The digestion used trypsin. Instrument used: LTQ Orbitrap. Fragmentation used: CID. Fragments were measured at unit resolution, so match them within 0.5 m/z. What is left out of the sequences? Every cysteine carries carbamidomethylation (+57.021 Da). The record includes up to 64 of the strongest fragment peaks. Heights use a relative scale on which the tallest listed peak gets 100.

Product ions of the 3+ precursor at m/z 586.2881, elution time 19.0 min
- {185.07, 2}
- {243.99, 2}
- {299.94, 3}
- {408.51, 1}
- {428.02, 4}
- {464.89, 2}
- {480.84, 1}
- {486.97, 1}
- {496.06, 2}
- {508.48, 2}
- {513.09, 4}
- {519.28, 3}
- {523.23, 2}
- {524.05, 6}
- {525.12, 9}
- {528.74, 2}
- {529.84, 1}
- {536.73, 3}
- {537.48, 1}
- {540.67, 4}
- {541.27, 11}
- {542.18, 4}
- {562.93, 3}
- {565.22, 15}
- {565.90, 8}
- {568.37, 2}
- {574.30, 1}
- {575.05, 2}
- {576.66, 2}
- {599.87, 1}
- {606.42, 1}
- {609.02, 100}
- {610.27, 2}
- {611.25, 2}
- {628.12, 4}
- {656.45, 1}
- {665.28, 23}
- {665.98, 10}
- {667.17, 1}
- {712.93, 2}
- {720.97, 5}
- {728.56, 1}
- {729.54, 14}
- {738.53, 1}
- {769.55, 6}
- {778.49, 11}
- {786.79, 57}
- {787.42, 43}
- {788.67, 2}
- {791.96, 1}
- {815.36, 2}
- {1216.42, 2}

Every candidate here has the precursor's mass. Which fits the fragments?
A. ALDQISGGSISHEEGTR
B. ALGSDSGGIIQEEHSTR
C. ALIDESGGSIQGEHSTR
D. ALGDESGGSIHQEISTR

ALDQISGGSISHEEGTR, listed as A. Matched b and y fragment ions: 19 for A, 3 for B, 6 for C and 5 for D.

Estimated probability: 99%
Assigned peaks:
mz,ion
299.94,b3
428.02,b4
508.48,y9(2+)
513.09,a5
524.05,b5-NH3
525.12,y15(3+)
536.73,y10(2+)
541.27,b5
542.18,b5 isotope
565.22,y11(2+)
609.02,y12(2+)
610.27,b6-H2O
628.12,b6
665.28,y13(2+)
729.54,y14(2+)
786.79,y15(2+)
1216.42,y12